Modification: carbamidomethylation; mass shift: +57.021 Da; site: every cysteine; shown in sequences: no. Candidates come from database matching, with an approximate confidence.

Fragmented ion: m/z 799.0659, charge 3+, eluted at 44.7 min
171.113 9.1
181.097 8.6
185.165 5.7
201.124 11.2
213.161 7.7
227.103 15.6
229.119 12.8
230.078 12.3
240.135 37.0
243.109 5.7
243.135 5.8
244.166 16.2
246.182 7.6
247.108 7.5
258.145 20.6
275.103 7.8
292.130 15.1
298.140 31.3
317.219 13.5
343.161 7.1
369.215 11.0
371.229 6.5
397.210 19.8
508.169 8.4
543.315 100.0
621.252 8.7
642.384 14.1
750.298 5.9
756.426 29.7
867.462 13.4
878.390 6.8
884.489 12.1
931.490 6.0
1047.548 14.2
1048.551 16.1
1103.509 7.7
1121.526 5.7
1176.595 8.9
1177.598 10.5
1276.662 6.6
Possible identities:
1) ASVLNN(deam)YDLEVEYQNVPEAVK: 0.50
2) ASVLN(deam)NYDLEVEYQNVPEAVK: 0.45
From protein: Vitellogenin B (A0A4Y5R7W2); Observed mass: 2394.176 Da
Peak labels (top candidate):
y5 543.315
b3-H2O 240.135
PEA internal 298.140
y7 756.426
b3 258.145
VPEA internal 397.210
y9 isotope 1048.551
PE internal 227.103
YQ internal 292.130
y9 1047.548
y6 642.384
y3 317.219
y8-NH3 867.462
DL internal 229.119
NN(deam) internal 230.078
y8 884.489
DL-CO internal 201.124
y10 isotope 1177.598
AV internal 171.113
y10 1176.595
NN(deam)YD internal 508.169
VL internal 213.161
y2 246.182
LNN(deam) internal 343.161
b8 878.390
b4 371.229
LE internal 243.135
QN internal 243.109
VL-CO internal 185.165

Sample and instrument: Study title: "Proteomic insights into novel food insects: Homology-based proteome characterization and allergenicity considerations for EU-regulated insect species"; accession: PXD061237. Recorded for this sample: material: dried whole insect powder. The protease here was trypsin. Acquired on Q Exactive HF.